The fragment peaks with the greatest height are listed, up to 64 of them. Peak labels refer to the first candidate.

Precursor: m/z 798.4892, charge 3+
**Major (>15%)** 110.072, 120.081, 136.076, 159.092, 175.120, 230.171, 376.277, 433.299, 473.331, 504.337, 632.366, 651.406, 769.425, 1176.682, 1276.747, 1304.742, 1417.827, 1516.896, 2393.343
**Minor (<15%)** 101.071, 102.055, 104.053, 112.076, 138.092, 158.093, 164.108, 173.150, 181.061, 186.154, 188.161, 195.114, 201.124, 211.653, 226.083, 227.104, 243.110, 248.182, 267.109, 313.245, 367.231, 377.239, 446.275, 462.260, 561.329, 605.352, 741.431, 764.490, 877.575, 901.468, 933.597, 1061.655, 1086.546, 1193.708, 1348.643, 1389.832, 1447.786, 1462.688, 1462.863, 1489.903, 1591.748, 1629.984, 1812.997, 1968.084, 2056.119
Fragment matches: 376.277 is y1, 433.299 is y2, 504.337 is y3, 651.406 is y4, 764.490 is y5, 877.575 is y6, 377.239 is b1, 933.597 is b4, 1061.655 is b5, 1176.682 is b6, 1304.742 is b7, 1417.827 is b8, 1516.896 is b9, 1629.984 is b10, 1276.747 is a7, 1389.832 is a8, 101.071 is immonium Q, 120.081 is immonium F, 230.171 is cleaved tag
Proposed peptide: [+229.1629]-FK[+229.1629]AQQDQLVLIFAGK[+229.1629]
Probability correct: 99%
Other contenders: none
Monoisotopic mass: 2392.4451 Da
Backbone bonds with an ion: 12 of 14
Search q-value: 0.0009
Protein: Ubiquilin-4 (UBQLN4, Q9NRR5)
Residues: 45-59
Species: Homo sapiens
Measured neutral mass: 2392.446 Da
Stretches of unproven order: K2-Q4

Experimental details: organism=Homo sapiens. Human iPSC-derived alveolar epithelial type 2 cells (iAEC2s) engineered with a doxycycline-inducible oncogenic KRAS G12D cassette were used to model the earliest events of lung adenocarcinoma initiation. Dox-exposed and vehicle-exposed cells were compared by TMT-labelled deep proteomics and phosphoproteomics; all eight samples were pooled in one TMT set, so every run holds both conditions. The sample: strain: iPSC line with NKX2-1 GFP and SFTPC tdTomato reporters; material: iPSC-derived alveolar epithelial type 2 cells; genotype: doxycycline-inducible KRAS G12D in AAVS1; extract: whole proteome; tmt mix: doxycycline vs vehicle. The digestion used trypsin. Acquisition was done on Q Exactive HF-X. These are deconvoluted peaks, so an ion of higher charge, the precursor included, can appear at its 1+ m/z.